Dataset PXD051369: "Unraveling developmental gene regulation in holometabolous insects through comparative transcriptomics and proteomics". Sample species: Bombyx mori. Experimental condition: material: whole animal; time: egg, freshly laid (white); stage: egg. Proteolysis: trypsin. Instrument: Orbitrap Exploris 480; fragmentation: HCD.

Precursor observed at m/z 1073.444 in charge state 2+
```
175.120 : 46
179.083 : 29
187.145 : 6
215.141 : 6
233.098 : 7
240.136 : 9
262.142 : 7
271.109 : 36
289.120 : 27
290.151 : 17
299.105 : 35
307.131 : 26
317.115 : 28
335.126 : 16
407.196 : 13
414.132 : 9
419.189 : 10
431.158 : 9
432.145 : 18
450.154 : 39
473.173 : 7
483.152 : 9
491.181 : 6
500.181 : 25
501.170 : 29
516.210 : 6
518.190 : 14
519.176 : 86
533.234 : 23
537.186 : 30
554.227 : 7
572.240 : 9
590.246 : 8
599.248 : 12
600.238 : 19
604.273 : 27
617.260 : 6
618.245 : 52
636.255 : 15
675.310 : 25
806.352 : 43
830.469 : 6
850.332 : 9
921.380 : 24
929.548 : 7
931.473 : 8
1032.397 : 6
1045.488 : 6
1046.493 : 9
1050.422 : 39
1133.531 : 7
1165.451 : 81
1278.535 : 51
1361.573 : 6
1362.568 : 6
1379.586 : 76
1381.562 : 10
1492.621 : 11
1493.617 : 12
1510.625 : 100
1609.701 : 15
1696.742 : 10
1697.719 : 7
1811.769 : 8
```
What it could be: {"[+43.0058]-EYNSVMTLDEDMAANEDR": "65%"}
Measured neutral mass: 2144.873 Da
Peak annotations: 175.120 = y1 | 290.151 = y2 | 419.189 = y3 | 533.234 = y4 | 604.273 = y5 | 675.310 = y6 | 806.352 = y7 | 921.380 = y8 | 1050.422 = y9 | 1165.451 = y10 | 1278.535 = y11 | 1379.586 = y12 | 1510.625 = y13 | 1609.701 = y14 | 1696.742 = y15 | 516.210 = y4-NH3 | 1361.573 = y12-H2O | 1362.568 = y12-NH3 | 1492.621 = y13-H2O | 187.145 = internal-TL-CO | 215.141 = internal-TL | 233.098 = internal-MT | 1493.617 = y13-H2O M+1